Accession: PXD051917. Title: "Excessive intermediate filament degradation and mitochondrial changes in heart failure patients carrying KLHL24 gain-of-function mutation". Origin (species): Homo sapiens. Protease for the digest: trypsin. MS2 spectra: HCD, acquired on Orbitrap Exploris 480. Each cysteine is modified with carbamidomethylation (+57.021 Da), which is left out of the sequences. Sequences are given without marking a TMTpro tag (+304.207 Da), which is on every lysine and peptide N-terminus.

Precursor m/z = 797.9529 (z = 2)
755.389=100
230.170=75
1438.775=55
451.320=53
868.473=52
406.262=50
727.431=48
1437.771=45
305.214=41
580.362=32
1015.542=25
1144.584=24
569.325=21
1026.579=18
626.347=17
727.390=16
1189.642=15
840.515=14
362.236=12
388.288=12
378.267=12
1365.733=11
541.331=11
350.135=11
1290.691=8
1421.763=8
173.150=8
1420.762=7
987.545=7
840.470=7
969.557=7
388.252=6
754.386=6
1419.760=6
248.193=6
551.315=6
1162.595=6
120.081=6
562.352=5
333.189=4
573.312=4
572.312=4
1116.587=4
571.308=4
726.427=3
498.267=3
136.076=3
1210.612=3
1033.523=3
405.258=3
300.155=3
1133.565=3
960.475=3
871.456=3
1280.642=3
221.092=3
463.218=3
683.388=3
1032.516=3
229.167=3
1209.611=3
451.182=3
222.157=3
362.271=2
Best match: TYGEIFEK
How sure: 99%
Other candidates: nothing close
Modifications: only the fixed ones
Monoisotopic mass: 1593.8900 Da
Mass error: +0.8 ppm
Explained intensity: 64%
Backbone bonds with an ion: 7 of 7
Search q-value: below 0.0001
Protein: NADH dehydrogenase [ubiquinone] 1 subunit C2 (NDUFC2, O95298)
Position in protein: 107-114
Taxon: Homo sapiens
Precursor neutral mass: 1593.891 Da
Order taken from the database: none
Explained peaks: {"b4": 755.39, "y1": 451.32, "b5": 868.47, "b1": 406.26, "y3": 727.43, "cleaved tag": 305.21, "y2": 580.36, "b6": 1015.54, "b7": 1144.58, "b2": 569.33, "y6": 1026.58, "b3": 626.35, "a4": 727.39, "y7": 1189.64, "y4": 840.52, "a1": 378.27, "a2": 541.33, "internal-YGE": 350.14, "a6": 987.55, "y5": 969.56, "b2-H2O": 551.32, "imm(F)": 120.08, "y2-H2O": 562.35, "a7": 1116.59, "imm(Y)": 136.08, "internal-GEI": 300.16, "internal-YG": 221.09, "internal-YGEI": 463.22}